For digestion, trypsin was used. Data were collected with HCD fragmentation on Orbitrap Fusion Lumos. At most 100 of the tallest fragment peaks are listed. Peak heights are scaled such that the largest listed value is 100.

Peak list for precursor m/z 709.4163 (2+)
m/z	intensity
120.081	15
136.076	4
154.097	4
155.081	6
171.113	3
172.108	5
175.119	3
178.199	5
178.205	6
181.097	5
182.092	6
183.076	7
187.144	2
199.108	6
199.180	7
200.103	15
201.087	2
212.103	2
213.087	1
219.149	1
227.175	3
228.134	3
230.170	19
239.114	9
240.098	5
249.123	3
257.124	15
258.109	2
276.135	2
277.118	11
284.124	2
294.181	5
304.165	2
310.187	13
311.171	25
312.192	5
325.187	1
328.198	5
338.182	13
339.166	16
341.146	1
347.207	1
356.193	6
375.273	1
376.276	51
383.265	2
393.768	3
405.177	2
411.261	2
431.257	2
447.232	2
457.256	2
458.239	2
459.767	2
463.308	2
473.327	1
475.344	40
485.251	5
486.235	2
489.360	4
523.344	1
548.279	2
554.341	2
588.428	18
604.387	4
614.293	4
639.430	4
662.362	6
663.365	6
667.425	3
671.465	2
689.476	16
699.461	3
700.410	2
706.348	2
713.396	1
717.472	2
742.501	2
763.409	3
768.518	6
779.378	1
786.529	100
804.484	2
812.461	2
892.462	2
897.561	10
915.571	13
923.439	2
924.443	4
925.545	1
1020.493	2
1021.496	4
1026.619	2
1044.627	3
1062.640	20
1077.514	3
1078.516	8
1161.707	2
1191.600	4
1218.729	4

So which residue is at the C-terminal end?
Lysine, K.

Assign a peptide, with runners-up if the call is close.
QAGVFEPTIVK[TMT6plex] (prob. 0.99)

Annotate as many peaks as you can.
120.081 [Imm-F]; 171.113 [int. PT-CO]; 172.108 [a2]; 181.097 [int. PT-H2O]; 182.092 [b2-H2O]; 183.076 [b2-NH3]; 199.108 [int. PT]; 200.103 [b2]; 228.134 [int. AGV]; 230.170 [intact tag]; 239.114 [b3-H2O]; 240.098 [b3-NH3]; 249.123 [int. FE-CO]; 257.124 [b3]; 277.118 [int. FE]; 294.181 [int. PTI-H2O]; 304.165 [int. GVF]; 312.192 [int. PTI]; 328.198 [a4]; 338.182 [b4-H2O]; 339.166 [b4-NH3]; 356.193 [b4]; 376.276 [y1]; 393.768 [y5++]; 411.261 [int. PTIV]; 475.344 [y2]; 485.251 [b5-H2O]; 486.235 [b5-NH3]; 588.428 [y3]; 614.293 [b6-H2O]; 671.465 [y4-H2O]; 689.476 [y4]; 700.410 [precursor-H2O++]; 768.518 [y5-H2O]; 786.529 [y5]; 897.561 [y6-H2O]; 915.571 [y6]; 1044.627 [y7-H2O]; 1062.640 [y7]; 1161.707 [y8]; 1218.729 [y9]